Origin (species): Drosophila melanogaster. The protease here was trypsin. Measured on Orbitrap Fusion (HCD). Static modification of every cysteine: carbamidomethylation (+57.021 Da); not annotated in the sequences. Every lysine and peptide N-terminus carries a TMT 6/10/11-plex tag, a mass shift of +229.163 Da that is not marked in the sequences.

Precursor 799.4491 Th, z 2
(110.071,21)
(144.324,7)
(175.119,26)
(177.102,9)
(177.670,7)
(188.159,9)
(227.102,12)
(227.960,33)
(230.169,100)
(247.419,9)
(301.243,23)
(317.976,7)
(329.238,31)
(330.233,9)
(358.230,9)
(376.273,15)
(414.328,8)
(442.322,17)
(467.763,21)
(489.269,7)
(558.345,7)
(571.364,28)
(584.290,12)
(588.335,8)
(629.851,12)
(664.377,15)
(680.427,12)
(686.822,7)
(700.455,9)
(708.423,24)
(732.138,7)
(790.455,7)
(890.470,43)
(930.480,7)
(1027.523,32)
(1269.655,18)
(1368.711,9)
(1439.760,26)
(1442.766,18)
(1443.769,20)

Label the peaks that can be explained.
175.119: y1 +R
664.377: y5
890.470: y7 +PE
1027.523: y8 +H
1269.655: y10 +LE
329.238: b1 +V
442.322: b2 +L
571.364: b3 +E
708.423: b4 +H
467.763: b6++ +PE
588.335: b8++ +LQ
629.851: b9-H2O++
301.243: a1
414.328: a2
680.427: a4
227.102: PE internal
110.071: immonium H
230.169: tag ion

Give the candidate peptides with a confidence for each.
VLEHPELQTFR (prob. 0.99)

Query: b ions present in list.
b1, b2, b3, b4, b6 and b8.